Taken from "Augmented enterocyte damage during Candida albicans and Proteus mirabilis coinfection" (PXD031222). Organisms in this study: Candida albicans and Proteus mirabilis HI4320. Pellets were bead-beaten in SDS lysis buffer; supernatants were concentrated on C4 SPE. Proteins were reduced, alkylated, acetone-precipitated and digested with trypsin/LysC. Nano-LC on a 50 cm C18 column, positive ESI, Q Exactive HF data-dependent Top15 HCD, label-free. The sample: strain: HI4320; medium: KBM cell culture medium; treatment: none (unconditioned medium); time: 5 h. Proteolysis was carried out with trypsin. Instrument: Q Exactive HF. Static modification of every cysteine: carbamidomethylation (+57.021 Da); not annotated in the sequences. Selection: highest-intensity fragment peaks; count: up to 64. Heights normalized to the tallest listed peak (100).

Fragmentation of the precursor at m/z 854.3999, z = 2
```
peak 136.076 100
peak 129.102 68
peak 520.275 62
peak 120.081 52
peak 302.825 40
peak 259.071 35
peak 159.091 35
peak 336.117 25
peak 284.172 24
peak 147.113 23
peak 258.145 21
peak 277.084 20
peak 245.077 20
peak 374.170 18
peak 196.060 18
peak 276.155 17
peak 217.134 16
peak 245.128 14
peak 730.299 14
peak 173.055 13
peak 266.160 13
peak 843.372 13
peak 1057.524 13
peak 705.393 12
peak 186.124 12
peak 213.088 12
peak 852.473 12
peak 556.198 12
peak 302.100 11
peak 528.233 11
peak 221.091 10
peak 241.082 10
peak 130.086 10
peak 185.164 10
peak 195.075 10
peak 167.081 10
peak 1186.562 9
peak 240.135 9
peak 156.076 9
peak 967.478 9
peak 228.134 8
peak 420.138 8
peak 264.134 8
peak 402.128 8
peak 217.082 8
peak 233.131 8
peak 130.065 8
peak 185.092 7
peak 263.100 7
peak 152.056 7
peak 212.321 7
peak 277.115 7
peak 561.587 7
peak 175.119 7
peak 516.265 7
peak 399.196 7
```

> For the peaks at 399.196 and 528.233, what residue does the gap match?
Gap 129.037: glutamate (E), residue mass 129.043.

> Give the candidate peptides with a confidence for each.
EM[+15.9949]LNFTLLSDEDHK [99%]

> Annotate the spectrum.
120.081: imm F; 129.102: y1-H2O; 130.086: y1-NH3; 147.113: y1; 213.088: b2-CH4SO; 259.071: b2-H2O; 266.160: y2-H2O; 277.084: b2; 284.172: y2; 399.196: y3; 528.233: y4; 730.299: y6; 843.372: y7; 1057.524: y9; 1186.562: y10-H2O

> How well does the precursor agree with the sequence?
The calculated m/z is 854.3984, so the error is +1.8 ppm.

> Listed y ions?
y1, y2, y3, y4, y6, y7 and y9.

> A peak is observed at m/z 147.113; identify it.
You are looking at y1 at m/z 147.113, which corresponds to the last residue (K), charge 1+.